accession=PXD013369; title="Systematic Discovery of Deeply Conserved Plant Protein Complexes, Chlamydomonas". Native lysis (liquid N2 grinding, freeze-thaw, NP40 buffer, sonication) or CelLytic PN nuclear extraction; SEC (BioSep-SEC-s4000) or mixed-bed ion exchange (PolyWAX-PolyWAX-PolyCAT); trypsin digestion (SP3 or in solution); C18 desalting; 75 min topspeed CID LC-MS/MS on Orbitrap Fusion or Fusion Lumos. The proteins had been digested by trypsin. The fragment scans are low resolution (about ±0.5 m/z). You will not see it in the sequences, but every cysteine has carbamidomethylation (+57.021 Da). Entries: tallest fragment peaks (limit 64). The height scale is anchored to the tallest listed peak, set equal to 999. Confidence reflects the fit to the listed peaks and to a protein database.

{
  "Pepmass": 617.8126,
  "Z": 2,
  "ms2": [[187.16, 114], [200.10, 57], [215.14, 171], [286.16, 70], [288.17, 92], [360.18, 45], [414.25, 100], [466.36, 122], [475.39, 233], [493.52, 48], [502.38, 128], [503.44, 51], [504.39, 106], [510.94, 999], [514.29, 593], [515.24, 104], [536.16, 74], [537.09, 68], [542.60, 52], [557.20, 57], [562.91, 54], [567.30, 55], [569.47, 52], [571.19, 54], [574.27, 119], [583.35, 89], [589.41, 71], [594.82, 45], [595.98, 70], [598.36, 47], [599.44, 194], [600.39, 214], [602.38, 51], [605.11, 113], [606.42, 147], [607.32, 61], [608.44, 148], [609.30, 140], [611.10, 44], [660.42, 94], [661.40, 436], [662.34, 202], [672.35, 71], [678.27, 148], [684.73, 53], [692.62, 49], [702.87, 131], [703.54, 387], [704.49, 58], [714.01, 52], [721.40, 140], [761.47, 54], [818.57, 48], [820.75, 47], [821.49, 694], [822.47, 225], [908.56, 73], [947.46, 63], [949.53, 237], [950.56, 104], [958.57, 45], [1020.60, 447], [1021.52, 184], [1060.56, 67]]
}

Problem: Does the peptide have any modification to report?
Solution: No, none.

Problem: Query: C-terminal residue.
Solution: R (arginine).

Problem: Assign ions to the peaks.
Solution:
- y2, 288.17
- y4, 514.29
- y5, 661.40
- y6, 821.49
- y7, 949.53
- y7^2+, 475.39
- y8, 1020.60
- y8^2+, 510.94
- y9^2+, 567.30
- b2, 215.14
- b3, 286.16
- b4, 414.25
- b5, 574.27
- b6, 721.40
- b7, 818.57
- b8, 947.46
- b9, 1060.56
- y7-18^2+, 466.36
- b5-17, 557.20
- a2, 187.16
- y4 isotope, 515.24
- y5 isotope, 662.34
- y6 isotope, 822.47
- y7 isotope, 950.56
- y8 isotope, 1021.52

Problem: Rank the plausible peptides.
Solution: TLAQCFPELR - 99%

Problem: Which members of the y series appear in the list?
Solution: y2, y4, y5, y6, y7, y8 and y9.